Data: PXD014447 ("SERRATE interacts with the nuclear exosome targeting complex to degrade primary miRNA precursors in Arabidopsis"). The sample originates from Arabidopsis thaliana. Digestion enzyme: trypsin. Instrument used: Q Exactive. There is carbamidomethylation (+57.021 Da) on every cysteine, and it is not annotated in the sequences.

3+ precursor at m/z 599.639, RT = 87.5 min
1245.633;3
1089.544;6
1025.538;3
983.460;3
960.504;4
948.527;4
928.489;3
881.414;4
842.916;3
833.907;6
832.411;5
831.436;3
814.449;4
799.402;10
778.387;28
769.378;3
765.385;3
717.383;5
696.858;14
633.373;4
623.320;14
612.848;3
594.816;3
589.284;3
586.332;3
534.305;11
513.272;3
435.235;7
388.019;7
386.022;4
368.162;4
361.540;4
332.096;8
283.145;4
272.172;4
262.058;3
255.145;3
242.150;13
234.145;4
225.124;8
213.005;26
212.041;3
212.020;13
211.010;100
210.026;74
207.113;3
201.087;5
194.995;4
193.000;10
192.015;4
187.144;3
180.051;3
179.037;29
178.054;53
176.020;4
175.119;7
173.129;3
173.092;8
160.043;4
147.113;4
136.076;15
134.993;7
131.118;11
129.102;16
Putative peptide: LQYFGVEKDKNWNR, 99%
Mods: none
Bond coverage: 10 of 13
Order taken from the database: L1-Q2, N11-N13
Assigned peaks: 175.119 [y1] | 589.284 [y4] | 717.383 [y5] | 832.411 [y6] | 960.504 [y7] | 1089.544 [y8] | 594.816 [y9²⁺] | 1245.633 [y10] | 623.320 [y10²⁺] | 696.858 [y11²⁺] | 778.387 [y12²⁺] | 242.150 [b2] | 769.378 [y12-H2O²⁺] | 833.907 [y13-NH3²⁺] | 225.124 [b2-NH3] | 368.162 [int(YFG)] | 136.076 [Imm-Y]